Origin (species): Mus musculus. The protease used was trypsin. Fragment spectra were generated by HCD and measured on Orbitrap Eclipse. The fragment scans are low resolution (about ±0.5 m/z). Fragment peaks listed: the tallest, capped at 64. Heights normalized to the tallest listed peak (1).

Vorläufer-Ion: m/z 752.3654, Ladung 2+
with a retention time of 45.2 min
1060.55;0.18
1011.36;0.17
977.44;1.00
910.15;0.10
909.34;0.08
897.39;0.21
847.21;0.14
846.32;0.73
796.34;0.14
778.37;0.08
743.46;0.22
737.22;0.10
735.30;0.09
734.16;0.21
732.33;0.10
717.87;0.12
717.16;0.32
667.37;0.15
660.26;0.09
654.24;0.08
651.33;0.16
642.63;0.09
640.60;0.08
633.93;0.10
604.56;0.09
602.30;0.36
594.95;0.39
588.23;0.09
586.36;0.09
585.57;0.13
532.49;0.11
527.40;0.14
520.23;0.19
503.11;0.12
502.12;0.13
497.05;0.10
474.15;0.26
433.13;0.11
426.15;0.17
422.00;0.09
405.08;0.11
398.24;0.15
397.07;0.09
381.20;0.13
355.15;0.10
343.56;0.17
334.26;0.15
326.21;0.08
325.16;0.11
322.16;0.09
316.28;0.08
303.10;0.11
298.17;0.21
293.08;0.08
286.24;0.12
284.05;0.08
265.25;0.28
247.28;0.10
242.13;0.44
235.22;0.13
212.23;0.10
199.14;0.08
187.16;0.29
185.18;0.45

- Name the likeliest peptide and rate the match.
  ALLQTMEDQGNQR (firm)

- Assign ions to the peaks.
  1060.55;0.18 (n/a)
1011.36;0.17 (n/a)
977.44;1.00 (y8)
910.15;0.10 (n/a)
909.34;0.08 (n/a)
897.39;0.21 (n/a)
847.21;0.14 (y7 isotope)
846.32;0.73 (y7)
796.34;0.14 (n/a)
778.37;0.08 (n/a)
743.46;0.22 (prec-H2O 2+)
737.22;0.10 (n/a)
735.30;0.09 (n/a)
734.16;0.21 (n/a)
732.33;0.10 (n/a)
717.87;0.12 (n/a)
717.16;0.32 (y6)
667.37;0.15 (n/a)
660.26;0.09 (y11 2+)
654.24;0.08 (n/a)
651.33;0.16 (n/a)
642.63;0.09 (n/a)
640.60;0.08 (n/a)
633.93;0.10 (n/a)
604.56;0.09 (n/a)
602.30;0.36 (y5)
594.95;0.39 (y10-H2O 2+)
588.23;0.09 (n/a)
586.36;0.09 (n/a)
585.57;0.13 (n/a)
532.49;0.11 (n/a)
527.40;0.14 (b5)
520.23;0.19 (n/a)
503.11;0.12 (n/a)
502.12;0.13 (n/a)
497.05;0.10 (n/a)
474.15;0.26 (y4)
433.13;0.11 (n/a)
426.15;0.17 (b4)
422.00;0.09 (n/a)
405.08;0.11 (n/a)
398.24;0.15 (a4)
397.07;0.09 (n/a)
381.20;0.13 (n/a)
355.15;0.10 (n/a)
343.56;0.17 (n/a)
334.26;0.15 (n/a)
326.21;0.08 (n/a)
325.16;0.11 (n/a)
322.16;0.09 (n/a)
316.28;0.08 (n/a)
303.10;0.11 (y2)
298.17;0.21 (b3)
293.08;0.08 (n/a)
286.24;0.12 (n/a)
284.05;0.08 (n/a)
265.25;0.28 (n/a)
247.28;0.10 (n/a)
242.13;0.44 (n/a)
235.22;0.13 (n/a)
212.23;0.10 (n/a)
199.14;0.08 (n/a)
187.16;0.29 (n/a)
185.18;0.45 (b2)

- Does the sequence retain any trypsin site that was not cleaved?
  Missed sites: 0.